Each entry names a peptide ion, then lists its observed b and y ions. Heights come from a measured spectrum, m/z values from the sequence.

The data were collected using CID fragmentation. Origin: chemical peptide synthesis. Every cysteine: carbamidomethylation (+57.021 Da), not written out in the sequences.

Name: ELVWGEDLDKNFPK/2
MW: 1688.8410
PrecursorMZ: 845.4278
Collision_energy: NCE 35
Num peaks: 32
243.134 4 b2
244.166 12 y2
342.202 10 b3
391.234 11 y3
431.245 1 y7++
505.277 15 y4
528.282 11 b4
553.280 2 y9++
581.791 18 y10++
585.303 6 b5
593.293 1 b10++
633.372 66 y5
650.314 1 b11++
674.830 88 y11++
714.346 7 b6
724.364 87 y12++
748.399 21 y6
772.375 4 b13++
780.906 22 y13++
829.373 10 b7
861.483 31 y7
942.457 6 b8
976.510 37 y8
1057.484 20 b9
1105.552 32 y9
1162.574 100 y10
1185.579 4 b10
1299.622 6 b11
1348.653 53 y11
1446.690 35 b12
1447.722 36 y12
1543.743 1 b13

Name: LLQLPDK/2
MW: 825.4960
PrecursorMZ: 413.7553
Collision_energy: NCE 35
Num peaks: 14
147.113 1 y1
227.175 33 b2
236.642 1 y4++
262.140 1 y2
300.671 3 y5++
355.234 12 b3
357.213 2 y6++
359.193 12 y3
468.318 5 b4
472.277 24 y4
565.371 1 b5
600.335 100 y5
680.398 1 b6
713.419 7 y6

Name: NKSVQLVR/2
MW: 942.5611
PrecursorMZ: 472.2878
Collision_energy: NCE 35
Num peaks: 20
175.119 13 y1
215.126 1 b4++
243.145 26 b2
258.169 1 y4++
274.187 4 y2
279.156 1 b5++
330.177 9 b3
335.698 8 b6++
351.219 2 y6++
385.232 7 b7++
387.271 9 y3
415.266 17 y7++
429.246 16 b4
515.330 14 y4
557.304 3 b5
614.398 30 y5
670.388 5 b6
701.430 100 y6
769.457 7 b7
829.525 1 y7

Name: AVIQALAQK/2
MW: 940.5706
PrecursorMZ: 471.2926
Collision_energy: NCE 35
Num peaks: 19
147.113 2 y1
171.113 12 b2
230.150 1 y4++
275.171 4 y2
284.197 11 b3
329.698 2 y6++
346.208 23 y3
386.240 100 y7++
412.255 7 b4
435.774 3 y8++
459.293 16 y4
483.293 11 b5
530.330 28 y5
596.377 19 b6
658.388 36 y6
667.414 7 b7
771.472 38 y7
795.472 8 b8
870.541 1 y8

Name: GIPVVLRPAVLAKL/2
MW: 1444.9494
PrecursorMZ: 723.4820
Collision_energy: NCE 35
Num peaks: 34
260.197 4 y2
268.166 1 b3
331.234 3 y3
356.242 1 y7++
367.234 1 b4
368.247 1 b7++
416.774 2 b8++
434.292 1 y8++
444.318 3 y4
452.292 3 b9++
466.302 3 b5
501.827 1 b10++
540.369 2 y10++
543.386 2 y5
558.369 3 b11++
579.386 2 b6
593.887 5 b12++
614.424 1 y6
638.429 100 y12++
657.935 10 b13++
694.971 1 y13++
711.476 7 y7
735.488 12 b7
832.540 6 b8
867.577 5 y8
903.577 2 b9
980.661 7 y9
1002.646 12 b10
1079.730 5 y10
1115.730 14 b11
1178.798 2 y11
1186.767 25 b12
1275.851 3 y12
1314.862 1 b13

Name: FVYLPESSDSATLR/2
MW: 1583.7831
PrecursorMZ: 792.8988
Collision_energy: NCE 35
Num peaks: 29
247.144 3 b2
288.203 1 y2
375.193 1 y7++
389.251 1 y3
410.207 23 b3
460.288 1 y4
523.292 15 b4
531.757 13 y10++
547.320 2 y5
588.299 3 y11++
620.344 1 b5
662.347 2 y6
669.830 8 y12++
719.365 1 y13++
749.379 4 y7
749.387 4 b6
836.411 4 y8
836.419 4 b7
923.451 1 b8
965.453 2 y9
1038.478 1 b9
1062.506 100 y10
1125.510 1 b10
1175.590 7 y11
1196.547 1 b11
1297.595 1 b12
1338.654 5 y12
1410.679 1 b13
1437.722 1 y13

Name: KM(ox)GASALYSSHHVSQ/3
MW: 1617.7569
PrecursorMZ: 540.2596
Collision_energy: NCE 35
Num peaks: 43
167.083 1 b3++
202.602 1 b4++
234.108 21 y2
246.118 1 b5++
276.138 2 b2
281.636 1 b6++
304.151 1 y5++
333.159 3 b3
333.177 3 y3
338.178 2 b7++
347.667 3 y6++
391.183 11 y7++
404.196 1 b4
419.710 5 b8++
463.226 8 b9++
470.236 6 y4
472.715 14 y8++
491.228 1 b5
529.257 15 y9++
562.265 16 b6
564.775 1 y10++
575.271 3 b11++
607.295 9 y5
608.291 3 y11++
643.801 37 b12++
643.810 37 y12++
672.321 10 y13++
675.349 37 b7
693.335 98 b13++
694.327 28 y6
736.851 100 b14++
745.838 55 y14++
781.359 24 y7
838.413 8 b8
925.445 1 b9
944.422 9 y8
1012.477 1 b10
1057.506 1 y9
1128.543 1 y10
1149.536 1 b11
1215.575 1 y11
1286.595 1 b12
1286.612 1 y12

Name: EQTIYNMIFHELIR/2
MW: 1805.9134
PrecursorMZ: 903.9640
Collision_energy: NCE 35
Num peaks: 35
258.108 1 b2
288.203 3 y2
359.156 4 b3
401.287 14 y3
464.274 1 y7++
472.240 3 b4
529.794 1 y8++
530.330 23 y4
586.816 5 y9++
635.304 3 b5
639.303 1 b10++
667.389 50 y5
668.348 21 y10++
703.824 1 b11++
724.890 16 y11++
749.346 3 b6
760.366 2 b12++
775.413 30 y12++
814.457 84 y6
816.908 3 b13++
839.443 38 y13++
880.387 7 b7
927.541 50 y7
993.471 3 b8
1058.582 35 y8
1140.539 3 b9
1172.625 71 y9
1277.598 13 b10
1335.688 100 y10
1406.641 10 b11
1448.772 12 y11
1519.725 6 b12
1549.820 13 y12
1632.809 14 b13
1677.878 1 y13

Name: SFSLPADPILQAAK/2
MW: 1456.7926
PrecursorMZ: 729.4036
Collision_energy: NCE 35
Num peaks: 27
218.150 1 y2
235.108 3 b2
289.187 1 y3
322.140 6 b3
417.246 22 y4
435.224 6 b4
512.295 22 y10++
530.330 1 y5
532.277 1 b5
568.837 7 y11++
603.314 3 b6
612.353 4 y12++
643.414 1 y6
685.888 1 y13++
718.341 3 b7
740.466 10 y7
815.393 1 b8
855.493 5 y8
926.531 3 y9
928.477 1 b9
1023.583 100 y10
1041.562 1 b10
1136.667 2 y11
1169.620 2 b11
1223.699 4 y12
1240.657 1 b12
1311.694 1 b13

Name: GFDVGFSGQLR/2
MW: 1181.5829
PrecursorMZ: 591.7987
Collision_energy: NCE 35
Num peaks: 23
175.119 1 y1
205.097 4 b2
288.203 6 y2
320.124 29 b3
354.195 1 y6++
382.706 1 y7++
416.262 4 y3
419.193 24 b4
432.240 3 y8++
473.283 28 y4
476.214 15 b5
489.754 11 y9++
560.315 38 y5
563.288 1 y10++
623.282 21 b6
707.383 28 y6
710.314 18 b7
764.405 100 y7
767.336 3 b8
863.473 17 y8
895.394 6 b9
978.500 8 y9
1008.479 6 b10

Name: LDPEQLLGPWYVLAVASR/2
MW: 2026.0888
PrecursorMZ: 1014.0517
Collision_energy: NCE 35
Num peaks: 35
326.171 1 b3
333.188 3 y3
432.257 2 y4
455.214 1 b4
503.294 3 y5
581.324 5 y10++
583.272 3 b5
609.835 1 y11++
616.378 4 y6
666.377 1 y12++
696.356 13 b6
715.446 3 y7
722.919 1 y13++
786.948 1 y14++
809.440 34 b7
851.470 1 y15++
866.462 12 b8
878.509 3 y8
957.510 1 y17++
963.515 1 b9
1064.589 1 y9
1149.594 1 b10
1161.641 37 y10
1218.663 100 y11
1312.657 1 b11
1331.747 25 y12
1411.726 2 b12
1444.831 8 y13
1524.810 2 b13
1572.890 2 y14
1595.847 2 b14
1694.915 6 b15
1701.932 1 y15
1765.952 1 b16
1852.984 1 b17

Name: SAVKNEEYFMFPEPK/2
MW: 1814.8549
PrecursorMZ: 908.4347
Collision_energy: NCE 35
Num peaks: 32
258.145 1 b3
373.208 3 y3
386.240 3 b4
448.223 1 y7++
461.219 1 b8++
470.261 37 y4
500.283 8 b5
594.276 1 y9++
600.274 3 b10++
617.329 36 y5
629.325 9 b6
722.334 1 b12++
748.370 21 y6
758.368 9 b7
779.866 71 y12++
829.400 42 y13++
835.382 2 b14++
864.919 9 y14++
895.438 25 y7
921.431 4 b8
1058.502 45 y8
1068.500 10 b9
1187.544 38 y9
1199.540 23 b10
1316.587 41 y10
1346.609 46 b11
1430.630 100 y11
1443.661 2 b12
1558.725 12 y12
1572.704 35 b13
1657.793 1 y13
1669.757 1 b14